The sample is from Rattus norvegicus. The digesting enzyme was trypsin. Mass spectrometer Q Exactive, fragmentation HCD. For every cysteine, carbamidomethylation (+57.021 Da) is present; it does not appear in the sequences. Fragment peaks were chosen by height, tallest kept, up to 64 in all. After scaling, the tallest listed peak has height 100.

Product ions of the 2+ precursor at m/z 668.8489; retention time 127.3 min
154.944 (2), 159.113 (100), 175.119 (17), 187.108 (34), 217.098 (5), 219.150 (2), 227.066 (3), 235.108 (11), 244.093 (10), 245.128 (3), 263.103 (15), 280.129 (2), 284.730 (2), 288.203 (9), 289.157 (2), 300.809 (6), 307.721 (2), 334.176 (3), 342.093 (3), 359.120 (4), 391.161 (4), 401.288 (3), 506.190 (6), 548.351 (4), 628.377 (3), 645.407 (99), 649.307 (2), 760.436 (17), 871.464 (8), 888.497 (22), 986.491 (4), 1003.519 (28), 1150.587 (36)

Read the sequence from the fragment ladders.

The precursor at m/z 668.8489, charge 2+, has a neutral mass of 1335.683 Da.

Reading the y ions from the C-terminus, with water plus a proton (19.018) as the start:
y1 175.119: +156.101 = R
y2 288.203: +113.084 = L/I
y3 401.288: +113.085 = L/I
y4 548.351: +147.063 = F
y5 645.407: +97.056 = P
y6 760.436: +115.029 = D
y7 888.497: +128.061 = Q
y8 1003.519: +115.022 = D
y9 1150.587: +147.068 = F
End of the y ladder to MH+: 186.10 = a mass that would fit S + V

b-ion series, N-terminus onward, starting at 1.007 (a proton):
b2 187.108: +186.101 = a mass that would fit S + V
b3 334.176: +147.068 = F

What the steps support is (186.101 Da)FDQDPFLLR; they leave the rest open. L stands for leucine or isoleucine, which have the same mass.

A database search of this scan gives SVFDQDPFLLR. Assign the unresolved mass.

SV accounts for the 186.101 gap (calc. 186.100).
Whole peptide: calculated 1335.682 Da, measured 1335.683.

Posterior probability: 0.99
Peaks accounted for:
a(2)+ 159.113
y(1)+ 175.119
b(2)+ 187.108
int(FD-CO) 235.108
int(DQ) 244.093
int(PF) 245.128
int(FD) 263.103
y(2)+ 288.203
b(3)+ 334.176
int(DQD) 359.120
int(FDQ) 391.161
y(3)+ 401.288
int(FDQD) 506.190
y(4)+ 548.351
y(5)-NH3+ 628.377
y(5)+ 645.407
y(6)+ 760.436
y(7)-NH3+ 871.464
y(7)+ 888.497
y(8)-NH3+ 986.491
y(8)+ 1003.519
y(9)+ 1150.587